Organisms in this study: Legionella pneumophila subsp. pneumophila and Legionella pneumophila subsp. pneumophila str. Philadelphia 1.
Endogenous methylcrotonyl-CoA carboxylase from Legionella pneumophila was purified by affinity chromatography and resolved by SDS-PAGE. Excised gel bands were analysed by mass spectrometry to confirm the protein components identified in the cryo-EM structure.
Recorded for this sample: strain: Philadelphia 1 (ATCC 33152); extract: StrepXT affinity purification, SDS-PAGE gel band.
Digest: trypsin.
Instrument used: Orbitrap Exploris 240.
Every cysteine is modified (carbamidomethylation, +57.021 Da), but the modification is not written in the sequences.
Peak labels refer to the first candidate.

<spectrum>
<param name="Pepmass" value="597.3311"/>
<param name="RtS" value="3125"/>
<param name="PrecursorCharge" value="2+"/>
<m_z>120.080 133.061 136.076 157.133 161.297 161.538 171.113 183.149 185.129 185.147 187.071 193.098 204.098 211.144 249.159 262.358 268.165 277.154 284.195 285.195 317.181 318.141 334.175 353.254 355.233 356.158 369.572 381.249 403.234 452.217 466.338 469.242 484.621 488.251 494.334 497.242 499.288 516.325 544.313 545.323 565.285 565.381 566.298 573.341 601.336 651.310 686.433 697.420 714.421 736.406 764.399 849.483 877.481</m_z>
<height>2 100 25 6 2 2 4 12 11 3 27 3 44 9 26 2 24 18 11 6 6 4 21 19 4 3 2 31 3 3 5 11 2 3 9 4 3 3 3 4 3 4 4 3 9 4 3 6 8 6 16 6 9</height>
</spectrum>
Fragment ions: 133.061 [y1], 136.076 [immonium Y], 157.133 [int. IA-CO], 171.113 [int. IG], 183.149 [int. PI-CO], 185.129 [int. IA], 187.071 [y2-NH3], 204.098 [y2], 211.144 [int. PI], 249.159 [a2], 268.165 [int. PIG], 277.154 [b2], 284.195 [int. IGI], 317.181 [y3], 334.175 [b3], 355.233 [int. GIIA], 381.249 [int. PIGI], 469.242 [a4], 494.334 [int. PIGII], 497.242 [b4], 697.420 [y7], 736.406 [a7], 764.399 [b7], 849.483 [a8], 877.481 [b8]
Sequence: LYGYPIGIIAN, almost certain, 99%
Modified residues: none | Chemical formula: C58H88N12O15 | Calculated mass: 1192.6492 Da | Mass error: -1.3 ppm | Bond coverage: 7 of 10 | Protein match: Propionyl CoA carboxylase beta subunit (lpg1827, Q5ZUH1) | Stretches of unproven order: L1-Y2, P5-G7